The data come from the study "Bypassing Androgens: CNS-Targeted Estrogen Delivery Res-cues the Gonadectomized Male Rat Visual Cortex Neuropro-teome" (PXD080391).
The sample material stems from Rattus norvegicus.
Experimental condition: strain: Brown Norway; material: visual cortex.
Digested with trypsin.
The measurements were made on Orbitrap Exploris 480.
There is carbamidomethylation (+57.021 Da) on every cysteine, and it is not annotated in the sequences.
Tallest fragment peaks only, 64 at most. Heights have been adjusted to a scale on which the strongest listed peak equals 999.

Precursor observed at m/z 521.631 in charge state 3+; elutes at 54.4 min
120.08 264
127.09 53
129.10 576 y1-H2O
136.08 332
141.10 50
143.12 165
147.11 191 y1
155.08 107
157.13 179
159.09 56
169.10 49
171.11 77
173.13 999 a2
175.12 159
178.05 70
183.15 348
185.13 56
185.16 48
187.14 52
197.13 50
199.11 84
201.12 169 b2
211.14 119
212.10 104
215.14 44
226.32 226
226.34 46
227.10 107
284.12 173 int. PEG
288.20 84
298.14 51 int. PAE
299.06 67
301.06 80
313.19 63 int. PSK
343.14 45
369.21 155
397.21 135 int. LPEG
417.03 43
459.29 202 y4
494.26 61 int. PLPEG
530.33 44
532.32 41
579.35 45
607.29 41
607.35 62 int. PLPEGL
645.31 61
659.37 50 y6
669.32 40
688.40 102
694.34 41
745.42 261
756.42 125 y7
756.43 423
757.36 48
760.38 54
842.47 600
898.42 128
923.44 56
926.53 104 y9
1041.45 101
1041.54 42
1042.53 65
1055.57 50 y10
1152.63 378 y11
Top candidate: SLPLPEGLPAEPSKK
Confidence: 98%
Molecular formula: C71H119N17O22
Intensity explained: 38%
Bond coverage: 8 of 14
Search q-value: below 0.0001
Order not fixed by the main ion series: S1-L2, P3-L4, G7-L8, A10-E11, P12-K14
Further peaks fit a co-eluting peptide: ALSDHHVYLEGTLLKPNMVTPGHACTQK (6+), giving b2 185.13, y5 607.29, b7 760.38, y8 898.42, b8 923.44